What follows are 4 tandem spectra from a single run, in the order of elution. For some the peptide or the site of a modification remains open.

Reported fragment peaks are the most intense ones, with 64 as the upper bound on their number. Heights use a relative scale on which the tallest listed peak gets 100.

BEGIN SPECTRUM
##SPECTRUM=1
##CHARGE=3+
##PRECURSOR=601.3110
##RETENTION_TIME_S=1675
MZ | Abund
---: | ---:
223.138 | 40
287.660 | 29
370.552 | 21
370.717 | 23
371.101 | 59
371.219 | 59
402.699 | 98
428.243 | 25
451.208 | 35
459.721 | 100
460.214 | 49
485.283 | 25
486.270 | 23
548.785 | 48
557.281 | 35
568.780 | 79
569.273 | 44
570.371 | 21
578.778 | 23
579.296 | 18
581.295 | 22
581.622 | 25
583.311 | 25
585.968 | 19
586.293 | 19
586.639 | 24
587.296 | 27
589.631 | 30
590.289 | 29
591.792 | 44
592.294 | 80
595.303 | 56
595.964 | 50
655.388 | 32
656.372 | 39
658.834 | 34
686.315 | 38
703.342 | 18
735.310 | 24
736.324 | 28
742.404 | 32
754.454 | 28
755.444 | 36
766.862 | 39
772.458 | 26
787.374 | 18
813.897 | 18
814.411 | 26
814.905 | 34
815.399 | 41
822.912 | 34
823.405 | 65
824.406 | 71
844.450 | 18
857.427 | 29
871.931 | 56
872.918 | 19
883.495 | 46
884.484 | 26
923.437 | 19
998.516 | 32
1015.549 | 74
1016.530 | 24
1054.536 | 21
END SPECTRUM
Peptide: RLSQ(+0.98)IGVENTEENRR
Est. probability: 70%
Could also be: RLSQIGVEN(+0.98)TEENRR (20%)
The fragments leave the site open.
Peaks accounted for, assuming the first:
- 223.14: y(3)++
- 287.66: y(4)++
- 402.70: y(6)++
- 428.24: y(3)-NH3
- 451.21: y(7)-NH3++
- 459.72: y(7)++
- 486.27: b(4)
- 557.28: y(4)-NH3
- 595.30: parent-H2O+++
- 656.37: b(6)
- 658.83: y(11)++
- 686.32: y(5)-NH3
- 703.34: y(5)
- 755.44: b(7)
- 766.86: y(13)++
- 787.37: y(6)-NH3
- 814.41: b(14)++
- 814.91: y(14)-NH3++
- 815.40: y(14)-NH3++ iso1
- 823.41: y(14)++
- 884.48: b(8)
- 998.52: b(9)

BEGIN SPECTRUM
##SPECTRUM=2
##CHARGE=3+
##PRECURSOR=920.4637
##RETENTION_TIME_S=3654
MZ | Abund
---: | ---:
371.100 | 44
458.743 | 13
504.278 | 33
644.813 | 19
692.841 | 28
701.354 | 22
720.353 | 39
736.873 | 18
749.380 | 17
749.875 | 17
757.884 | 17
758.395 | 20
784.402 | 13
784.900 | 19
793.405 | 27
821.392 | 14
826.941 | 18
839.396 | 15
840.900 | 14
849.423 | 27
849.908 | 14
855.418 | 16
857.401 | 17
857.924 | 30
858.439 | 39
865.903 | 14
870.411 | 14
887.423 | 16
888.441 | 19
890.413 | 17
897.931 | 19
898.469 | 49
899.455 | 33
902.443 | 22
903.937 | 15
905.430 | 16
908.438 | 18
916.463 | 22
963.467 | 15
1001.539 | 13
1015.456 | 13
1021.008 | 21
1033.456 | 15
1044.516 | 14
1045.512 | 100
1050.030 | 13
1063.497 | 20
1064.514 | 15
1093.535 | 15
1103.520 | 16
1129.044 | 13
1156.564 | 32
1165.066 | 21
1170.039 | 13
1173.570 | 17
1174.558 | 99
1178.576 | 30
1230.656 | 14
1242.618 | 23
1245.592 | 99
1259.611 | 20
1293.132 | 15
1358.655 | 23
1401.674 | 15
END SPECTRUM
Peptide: QKEVNENFAIDLIAEQ(+0.98)PVSEVETR
Est. probability: 90%
Calculated mass: 2758.3661 Da
Bonds covered: 11 of 23
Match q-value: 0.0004
Peaks accounted for:
- 458.74: y(8)++
- 504.28: y(4)
- 644.81: b(11)++
- 692.84: b(12)-NH3++
- 701.35: b(12)++
- 720.35: y(6)
- 749.38: b(13)-NH3++
- 757.88: b(13)++
- 784.40: b(14)-H2O++
- 784.90: b(14)-NH3++
- 793.41: b(14)++
- 849.42: b(15)-NH3++
- 857.92: b(15)++
- 898.47: y(8)-H2O
- 899.46: y(8)-NH3
- 916.46: y(8)
- 1045.51: y(9)
- 1129.04: y(20)-H2O++
- 1156.56: b(10)-NH3
- 1173.57: b(10)
- 1174.56: y(10)
- 1178.58: y(21)-H2O++
- 1242.62: b(22)++
- 1245.59: y(11)
- 1293.13: b(23)++
- 1358.66: y(12)
- 1401.67: b(12)

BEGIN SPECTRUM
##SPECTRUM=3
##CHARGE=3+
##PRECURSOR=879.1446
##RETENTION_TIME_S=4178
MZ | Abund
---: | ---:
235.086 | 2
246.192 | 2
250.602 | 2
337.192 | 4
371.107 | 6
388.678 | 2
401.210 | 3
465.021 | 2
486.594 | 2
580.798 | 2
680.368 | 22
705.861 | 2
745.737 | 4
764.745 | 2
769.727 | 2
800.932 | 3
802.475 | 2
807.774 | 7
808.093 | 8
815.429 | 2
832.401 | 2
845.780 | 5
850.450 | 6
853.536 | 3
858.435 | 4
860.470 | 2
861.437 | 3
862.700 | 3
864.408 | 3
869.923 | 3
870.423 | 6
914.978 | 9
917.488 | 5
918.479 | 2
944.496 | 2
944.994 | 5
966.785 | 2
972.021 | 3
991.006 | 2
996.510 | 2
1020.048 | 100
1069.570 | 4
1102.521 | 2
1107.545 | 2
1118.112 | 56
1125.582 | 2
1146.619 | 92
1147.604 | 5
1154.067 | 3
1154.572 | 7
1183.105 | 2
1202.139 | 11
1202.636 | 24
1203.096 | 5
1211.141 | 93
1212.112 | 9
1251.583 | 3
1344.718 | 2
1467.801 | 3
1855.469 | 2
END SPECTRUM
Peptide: TLEGPVPLEVIVIDQN(+0.98)DNRPIFR
Est. probability: 55%
Could also be: TLEGPVPLEVIVIDQ(+0.98)NDNRPIFR (35%); TLEGPVPLEVIVIDQNDN(+0.98)RPIFR (10%)
The fragments leave the site open.
Peaks accounted for, assuming the first:
- 401.21: b(4)
- 580.80: y(9)++
- 764.75: y(20)+++
- 800.93: y(13)++
- 802.48: y(6)
- 850.45: y(14)++
- 914.98: y(15)++
- 917.49: y(7)
- 918.48: b(9)-H2O
- 1020.05: y(17)++
- 1069.57: y(18)++
- 1118.11: y(19)++
- 1146.62: y(20)++
- 1202.14: y(21)-H2O++
- 1202.64: y(21)-NH3++
- 1211.14: y(21)++

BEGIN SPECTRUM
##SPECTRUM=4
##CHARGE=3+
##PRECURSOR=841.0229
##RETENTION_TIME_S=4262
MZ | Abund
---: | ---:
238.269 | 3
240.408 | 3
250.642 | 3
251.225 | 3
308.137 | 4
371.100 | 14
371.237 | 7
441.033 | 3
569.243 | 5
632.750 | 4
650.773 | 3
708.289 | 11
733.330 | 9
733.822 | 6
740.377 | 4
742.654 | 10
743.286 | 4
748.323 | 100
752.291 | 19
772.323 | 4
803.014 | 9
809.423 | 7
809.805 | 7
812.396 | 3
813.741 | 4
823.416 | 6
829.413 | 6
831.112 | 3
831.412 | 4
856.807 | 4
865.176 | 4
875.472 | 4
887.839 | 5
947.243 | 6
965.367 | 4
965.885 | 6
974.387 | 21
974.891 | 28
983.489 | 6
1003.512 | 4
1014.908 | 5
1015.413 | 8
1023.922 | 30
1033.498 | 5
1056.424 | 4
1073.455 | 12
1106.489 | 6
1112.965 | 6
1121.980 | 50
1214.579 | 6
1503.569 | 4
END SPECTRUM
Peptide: DYPVVSIEDPFDQDDWAAWSK, carrying a calcium ion in place of two protons (+37.947 Da) at an undetermined site
Est. probability: 40%
Peaks accounted for:
- 748.32: y(19)+++
- 809.81: y(13)++
- 974.39: y(16)++
- 974.89: y(16)++ iso1
- 1014.91: y(17)-H2O++
- 1015.41: y(17)-NH3++
- 1023.92: y(17)++
- 1056.42: b(9)
- 1073.46: y(18)++
- 1106.49: y(9)
- 1121.98: y(19)++

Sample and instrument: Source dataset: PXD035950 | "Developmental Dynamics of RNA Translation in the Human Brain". The sample material stems from Homo sapiens. Conditions of this sample: material: cerebral cortex; time: adult. Enzymatic digestion was performed using trypsin. Mass spectrometer LTQ Orbitrap Velos, fragmentation CID.